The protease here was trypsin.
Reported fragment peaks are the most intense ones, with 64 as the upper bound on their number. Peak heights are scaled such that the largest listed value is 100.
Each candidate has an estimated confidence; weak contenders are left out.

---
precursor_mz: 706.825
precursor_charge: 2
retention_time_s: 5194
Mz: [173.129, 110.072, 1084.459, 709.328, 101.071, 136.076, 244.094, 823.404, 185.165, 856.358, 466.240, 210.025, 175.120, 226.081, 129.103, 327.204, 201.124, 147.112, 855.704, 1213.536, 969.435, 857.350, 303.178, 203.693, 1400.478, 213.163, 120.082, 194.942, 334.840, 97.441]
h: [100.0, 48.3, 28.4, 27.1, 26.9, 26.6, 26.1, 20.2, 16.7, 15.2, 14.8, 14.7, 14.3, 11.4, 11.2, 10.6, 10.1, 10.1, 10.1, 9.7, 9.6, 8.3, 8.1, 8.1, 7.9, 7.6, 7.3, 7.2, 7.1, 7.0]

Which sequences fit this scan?
SIQDLM[+15.9949]QDYQR (secure, 99%)

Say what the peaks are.
a2 (173.129), y8 (1084.459), y5 (709.328), imm Q (101.071), imm Y (136.076), internal-QD (244.094), y6 (856.358), y3 (466.240), y1 (175.120), b2 (201.124), y7 (969.435), y2 (303.178)

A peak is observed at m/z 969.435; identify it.
m/z 969.435 is y7: the last 7 residues (LMQDYQR), charge 1+.

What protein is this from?
Sec-independent protein translocase protein TatB homolog (AA973_01880, A0A1A9HA13, Helicobacter pylori), residues 98 to 108; number of other genes with the same peptide: 2.

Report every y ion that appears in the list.
y1, y2, y3, y5, y6, y7 and y8.